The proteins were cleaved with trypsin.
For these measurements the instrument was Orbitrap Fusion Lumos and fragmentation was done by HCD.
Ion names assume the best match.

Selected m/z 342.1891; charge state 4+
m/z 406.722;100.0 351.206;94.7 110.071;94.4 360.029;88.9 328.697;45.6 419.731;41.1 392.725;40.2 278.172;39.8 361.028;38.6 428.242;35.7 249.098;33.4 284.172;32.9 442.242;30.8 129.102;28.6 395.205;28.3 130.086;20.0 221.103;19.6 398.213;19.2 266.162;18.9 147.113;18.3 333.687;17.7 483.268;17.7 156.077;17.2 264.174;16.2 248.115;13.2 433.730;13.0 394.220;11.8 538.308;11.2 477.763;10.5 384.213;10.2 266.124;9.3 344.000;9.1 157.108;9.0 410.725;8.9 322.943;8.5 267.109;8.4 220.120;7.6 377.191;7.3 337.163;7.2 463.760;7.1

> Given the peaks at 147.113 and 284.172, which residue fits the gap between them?
The gap equals 137.059 and corresponds to histidine (H), which has a residue mass of 137.059.

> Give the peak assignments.
- y1 +K, 147.113
- y2 +H, 284.172
- y4 +AQ, 483.268
- b2 2+ +RR, 157.108
- b4 2+ +LE, 278.172
- b6 2+ +EQ, 406.722
- b7 2+ +A, 442.242
- b8 2+ +A, 477.763
- y1-H2O, 129.102
- y1-NH3, 130.086
- y2-H2O, 266.162
- y3-H2O, 394.220
- y3-NH3, 395.205
- b4-NH3, 538.308
- b5-H2O 2+, 333.687
- b6-NH3 2+, 398.213
- b7-NH3 2+, 433.730
- int(QH), 266.124
- int(AQH), 337.163
- imm H, 110.071

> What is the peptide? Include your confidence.
RRLEEQAAQHK - very high

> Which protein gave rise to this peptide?
Plectin (PLEC, Q15149), residues 2015 to 2025.

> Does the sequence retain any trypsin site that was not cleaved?
Total missed: 2 (after R1 and R2).